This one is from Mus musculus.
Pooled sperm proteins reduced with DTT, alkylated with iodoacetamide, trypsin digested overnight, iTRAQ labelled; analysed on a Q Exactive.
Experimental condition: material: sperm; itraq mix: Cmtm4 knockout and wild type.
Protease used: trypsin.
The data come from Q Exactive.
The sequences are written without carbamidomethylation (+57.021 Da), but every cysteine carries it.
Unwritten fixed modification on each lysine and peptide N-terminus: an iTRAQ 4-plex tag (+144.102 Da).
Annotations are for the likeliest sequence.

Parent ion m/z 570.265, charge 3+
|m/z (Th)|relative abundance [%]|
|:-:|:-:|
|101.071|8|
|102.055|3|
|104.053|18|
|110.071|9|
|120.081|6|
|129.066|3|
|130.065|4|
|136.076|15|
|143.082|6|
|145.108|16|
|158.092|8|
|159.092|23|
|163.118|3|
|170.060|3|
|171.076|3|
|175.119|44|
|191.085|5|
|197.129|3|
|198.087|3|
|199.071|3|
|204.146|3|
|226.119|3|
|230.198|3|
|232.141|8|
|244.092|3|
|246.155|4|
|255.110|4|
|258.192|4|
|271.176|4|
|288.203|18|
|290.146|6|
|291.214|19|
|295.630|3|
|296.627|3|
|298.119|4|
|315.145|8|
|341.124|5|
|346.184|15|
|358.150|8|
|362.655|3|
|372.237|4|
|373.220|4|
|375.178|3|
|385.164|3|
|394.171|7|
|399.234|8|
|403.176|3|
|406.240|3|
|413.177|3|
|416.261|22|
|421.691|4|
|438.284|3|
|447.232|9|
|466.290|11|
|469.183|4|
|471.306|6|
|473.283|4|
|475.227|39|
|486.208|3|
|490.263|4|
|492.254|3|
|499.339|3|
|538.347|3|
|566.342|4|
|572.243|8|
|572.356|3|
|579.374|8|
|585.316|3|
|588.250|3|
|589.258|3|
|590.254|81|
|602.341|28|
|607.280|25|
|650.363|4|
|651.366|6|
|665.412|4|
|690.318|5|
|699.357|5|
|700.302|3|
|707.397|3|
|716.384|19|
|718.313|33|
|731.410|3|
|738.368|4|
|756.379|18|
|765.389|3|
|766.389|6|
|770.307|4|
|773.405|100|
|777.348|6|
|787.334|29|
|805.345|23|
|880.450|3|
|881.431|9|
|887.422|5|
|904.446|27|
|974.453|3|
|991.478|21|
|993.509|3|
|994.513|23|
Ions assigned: y1 +R 175.119, y2 +I 288.203, y3 +Q 416.261, y4 +W 602.341, y5 +N 716.384, y6 +G 773.405, y7 +M 904.446, y8 +S 991.478, b1 +S 232.141, b2 +N 346.184, b3 +E 475.227, b4 +D 590.254, b5 +Q 718.313, b6 +S 805.345, y1-NH3 158.092, y2-NH3 271.176, y3-NH3 399.234, y4-NH3 585.316, y5-NH3 699.357, y6-NH3 756.379, y7-NH3 887.422, y8-NH3 974.453, b4-H2O 572.243, b5-H2O 700.302, b6-H2O 787.334, a1 204.146, a3 447.232, a5 690.318, a6 777.348, NE internal 244.092, WQ internal 315.145, GNW internal 358.150, GNWQ internal 486.208, imm(Q) 101.071, imm(E) 102.055, imm(M) 104.053, imm(W) 159.092, cleaved tag 145.108
Call: SNEDQSMGNWQIR
ID confidence: very strong, 99%
Next best: none
Modified residues: only the fixed ones; Formula: C67[13C]3H109N22[15N]O25S; Bonds covered: 12 of 12; Protein: Prelamin-A/C (Lmna, P48678); Residues: 458-470